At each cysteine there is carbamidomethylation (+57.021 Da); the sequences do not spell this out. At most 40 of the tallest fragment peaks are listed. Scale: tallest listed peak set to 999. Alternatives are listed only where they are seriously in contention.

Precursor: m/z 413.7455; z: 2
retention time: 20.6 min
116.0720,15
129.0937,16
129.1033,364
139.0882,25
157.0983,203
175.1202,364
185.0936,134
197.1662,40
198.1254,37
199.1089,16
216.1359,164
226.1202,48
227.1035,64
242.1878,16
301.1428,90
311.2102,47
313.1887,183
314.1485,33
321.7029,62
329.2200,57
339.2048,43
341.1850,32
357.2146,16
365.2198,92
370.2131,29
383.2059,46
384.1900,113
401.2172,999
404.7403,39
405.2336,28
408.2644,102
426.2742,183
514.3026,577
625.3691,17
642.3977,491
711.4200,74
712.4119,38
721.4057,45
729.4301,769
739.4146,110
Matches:
1. PSKIPER | 99%
Modifications: none; Explained intensity: 84%; Cleavages seen: 5 of 6; Source protein: BAR/IMD domain-containing adapter protein 2 (BAIAP2, Q9UQB8)
Ions assigned:
175.1202 y1
401.2172 y3
514.3026 y4
642.3977 y5
321.7029 y5^2
729.4301 y6
365.2198 y6^2
185.0936 b2
313.1887 b3
426.2742 b4
383.2059 y3-H2O
384.1900 y3-NH3
625.3691 y5-NH3
711.4200 y6-H2O
408.2644 b4-H2O
157.0983 a2
404.7403 precursor-H2O^2
405.2336 precursor-NH3^2
198.1254 internal SK-H2O
199.1089 internal PE-CO
216.1359 internal SK
227.1035 internal PE
242.1878 internal KI
311.2102 internal SKI-H2O
329.2200 internal SKI

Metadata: Sample from Homo sapiens. Fragmented using HCD.